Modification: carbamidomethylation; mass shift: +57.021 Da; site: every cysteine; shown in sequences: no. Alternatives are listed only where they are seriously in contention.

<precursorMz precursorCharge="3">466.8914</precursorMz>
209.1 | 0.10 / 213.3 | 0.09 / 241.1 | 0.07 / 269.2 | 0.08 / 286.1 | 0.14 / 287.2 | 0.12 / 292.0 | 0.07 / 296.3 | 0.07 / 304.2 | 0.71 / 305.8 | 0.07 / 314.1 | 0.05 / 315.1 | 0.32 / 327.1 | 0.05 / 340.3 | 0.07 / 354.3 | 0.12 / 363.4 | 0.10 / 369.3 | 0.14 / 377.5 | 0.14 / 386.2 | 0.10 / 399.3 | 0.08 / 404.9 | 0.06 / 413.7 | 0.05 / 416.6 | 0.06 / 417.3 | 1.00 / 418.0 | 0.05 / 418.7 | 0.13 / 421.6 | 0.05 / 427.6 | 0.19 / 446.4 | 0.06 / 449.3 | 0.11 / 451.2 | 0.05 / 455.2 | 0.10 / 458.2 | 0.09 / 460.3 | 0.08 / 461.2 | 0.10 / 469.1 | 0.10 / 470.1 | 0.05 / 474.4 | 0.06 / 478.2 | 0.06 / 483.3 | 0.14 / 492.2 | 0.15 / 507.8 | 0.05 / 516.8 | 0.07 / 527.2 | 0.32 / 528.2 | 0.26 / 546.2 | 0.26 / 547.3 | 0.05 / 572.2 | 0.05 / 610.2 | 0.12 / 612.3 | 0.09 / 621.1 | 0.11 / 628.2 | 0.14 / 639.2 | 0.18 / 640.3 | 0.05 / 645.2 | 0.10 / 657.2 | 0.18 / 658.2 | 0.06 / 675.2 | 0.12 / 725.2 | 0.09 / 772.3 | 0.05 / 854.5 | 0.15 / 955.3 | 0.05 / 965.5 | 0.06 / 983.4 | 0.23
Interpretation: GTRPDTNE(-h2o)EIER, 60% / GTRPDT(-h2o)NEEIER, 15% / GTRPDTNEE(-h2o)IER, 15%
Too few site-determining ions to place the modification firmly.
Protein's organism: Bacillus subtilis | Precursor neutral mass: 1397.652 Da
Peak labels, taking the likeliest candidate:
y(3) 417.3
y(2) 304.2
b(3) 315.1
b(5) 527.2
y(4) 546.2
b(8)^2 or y(7)-H2O^2 427.6
y(5) 657.2
y(5)-H2O 639.2
b(9)^2 492.2
b(6) 628.2
y(2)-H2O 286.1
b(6)-H2O 610.2
y(10)^2 621.1
y(6)^2 386.2
y(3)^2 209.1
b(7)-NH3 725.2
y(5) iso1 658.2
y(4) iso1 547.3

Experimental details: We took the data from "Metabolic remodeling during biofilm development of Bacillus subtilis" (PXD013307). Sample: Bacillus subtilis subsp. subtilis NCIB 3610 = ATCC 6051 = DSM 10. The sample: strain: NCIB 3610; material: pellicle biofilm cells; time: 32 h. Digestion was done with trypsin. Peptides were fragmented with HCD. MS2 resolution: low (0.5 m/z tolerance).